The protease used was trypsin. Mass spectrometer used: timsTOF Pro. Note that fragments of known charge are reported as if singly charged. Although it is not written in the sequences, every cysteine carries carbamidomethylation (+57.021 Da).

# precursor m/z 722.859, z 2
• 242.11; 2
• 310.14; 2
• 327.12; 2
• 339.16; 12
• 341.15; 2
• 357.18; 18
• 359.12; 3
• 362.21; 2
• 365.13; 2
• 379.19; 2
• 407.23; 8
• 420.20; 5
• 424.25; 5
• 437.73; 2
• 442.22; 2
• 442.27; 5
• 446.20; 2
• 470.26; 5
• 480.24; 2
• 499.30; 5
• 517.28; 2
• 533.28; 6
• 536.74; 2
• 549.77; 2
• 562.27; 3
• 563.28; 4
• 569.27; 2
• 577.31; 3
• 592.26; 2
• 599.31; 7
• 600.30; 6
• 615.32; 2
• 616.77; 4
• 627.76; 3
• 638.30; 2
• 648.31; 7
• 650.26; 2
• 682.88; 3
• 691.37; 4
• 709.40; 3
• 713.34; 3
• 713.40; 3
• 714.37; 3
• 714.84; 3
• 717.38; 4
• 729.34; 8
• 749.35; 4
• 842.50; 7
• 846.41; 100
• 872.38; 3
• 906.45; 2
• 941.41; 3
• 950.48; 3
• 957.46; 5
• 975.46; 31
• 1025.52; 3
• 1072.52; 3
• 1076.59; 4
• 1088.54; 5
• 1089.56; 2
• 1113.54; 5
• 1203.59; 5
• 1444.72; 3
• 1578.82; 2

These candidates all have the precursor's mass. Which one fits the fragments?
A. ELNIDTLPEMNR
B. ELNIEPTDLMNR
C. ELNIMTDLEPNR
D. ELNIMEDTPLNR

Option: B; peptide: ELNIEPTDLMNR. The number of matched b and y ions is 6 for A, 11 for B, 4 for C and 5 for D.

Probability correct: 99%
Ion assignments: 339.16 (b3-H2O+), 357.18 (b3+), 420.20 (y3+), 442.27 (a4+), 470.26 (b4+), 533.28 (y4+), 599.31 (b5+), 648.31 (y5+), 749.35 (y6+), 846.41 (y7+), 957.46 (y8-H2O+), 975.46 (y8+), 1025.52 (b9+), 1088.54 (y9+), 1444.72 (p+)